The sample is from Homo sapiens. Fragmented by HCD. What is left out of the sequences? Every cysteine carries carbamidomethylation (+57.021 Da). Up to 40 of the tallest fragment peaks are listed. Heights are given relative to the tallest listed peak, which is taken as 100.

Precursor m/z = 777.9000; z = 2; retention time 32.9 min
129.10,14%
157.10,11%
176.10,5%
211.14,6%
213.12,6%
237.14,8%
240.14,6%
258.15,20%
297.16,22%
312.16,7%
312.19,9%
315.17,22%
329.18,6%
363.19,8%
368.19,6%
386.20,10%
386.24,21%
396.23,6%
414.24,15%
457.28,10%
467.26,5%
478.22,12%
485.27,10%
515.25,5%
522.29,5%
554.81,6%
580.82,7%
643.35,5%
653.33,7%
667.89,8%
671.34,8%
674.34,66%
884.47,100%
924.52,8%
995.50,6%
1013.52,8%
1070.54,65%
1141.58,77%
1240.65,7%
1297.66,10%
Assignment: GVTGVAGEPLPVDSEK - 90%
PTMs: none | Calculated mass: 1553.7937 Da | Mass error: -5.3 ppm | Bond coverage: 10 of 15 | Protein's organism: Homo sapiens | Measured neutral mass: 1553.785 Da
Annotation: 884.47 [y8] | 1141.58 [y11] | 674.34 [y6] | 1070.54 [y10] | 315.17 [b4] | 297.16 [b4-H2O] | 386.24 [a5] | 258.15 [b3] | 414.24 [b5] | 129.10 [a2] | 478.22 [y4] | 157.10 [b2] | 457.28 [a6] | 1297.66 [y13] | 485.27 [b6] | 363.19 [y3] | 671.34 [b8] | 1013.52 [y9] | 653.33 [b8-H2O] | 1240.65 [y12] | 312.16 [internal PVD] | 329.18 [internal TGVA] | 211.14 [internal PL] | 240.14 [b3-H2O] | 995.50 [y9-H2O] | 396.23 [b5-H2O] | 643.35 [a8] | 467.26 [b6-H2O] | 522.29 [internal PLPVD]